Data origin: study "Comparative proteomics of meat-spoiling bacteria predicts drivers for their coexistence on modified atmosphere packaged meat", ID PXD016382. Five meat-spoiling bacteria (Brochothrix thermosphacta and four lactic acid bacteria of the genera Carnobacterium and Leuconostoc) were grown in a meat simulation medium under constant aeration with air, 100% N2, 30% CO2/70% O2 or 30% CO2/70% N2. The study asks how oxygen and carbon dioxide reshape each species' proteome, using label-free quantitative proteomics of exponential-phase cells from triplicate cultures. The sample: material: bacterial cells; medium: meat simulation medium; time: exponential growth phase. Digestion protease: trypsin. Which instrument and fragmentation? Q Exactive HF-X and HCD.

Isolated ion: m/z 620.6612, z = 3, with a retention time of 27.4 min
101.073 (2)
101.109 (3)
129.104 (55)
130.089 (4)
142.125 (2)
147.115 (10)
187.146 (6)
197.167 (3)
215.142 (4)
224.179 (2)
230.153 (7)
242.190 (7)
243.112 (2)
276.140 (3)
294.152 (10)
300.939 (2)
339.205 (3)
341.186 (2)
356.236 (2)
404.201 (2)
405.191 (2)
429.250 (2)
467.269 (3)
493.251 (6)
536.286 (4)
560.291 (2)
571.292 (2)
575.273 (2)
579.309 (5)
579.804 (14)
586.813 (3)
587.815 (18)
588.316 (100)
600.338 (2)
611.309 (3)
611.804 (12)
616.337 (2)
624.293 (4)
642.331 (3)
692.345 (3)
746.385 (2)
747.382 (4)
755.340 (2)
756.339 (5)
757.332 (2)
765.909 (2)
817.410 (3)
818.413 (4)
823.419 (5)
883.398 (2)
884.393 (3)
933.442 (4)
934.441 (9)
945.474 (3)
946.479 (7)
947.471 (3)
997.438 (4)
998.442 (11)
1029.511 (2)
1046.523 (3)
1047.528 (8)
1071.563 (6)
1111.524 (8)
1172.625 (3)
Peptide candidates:
* LTDGTTVTPNNTASRPSK | favoured, 80%
Fragment assignments: y1 +K 147.115, y10 1071.563, y10^2 536.286, y11 +T 1172.625, y11^2 586.813, y15^2 765.909, y16^2 +D 823.419, b2 +LT 215.142, y1-H2O 129.104, y1-NH3 130.089, a2 187.146, Imm-K 101.109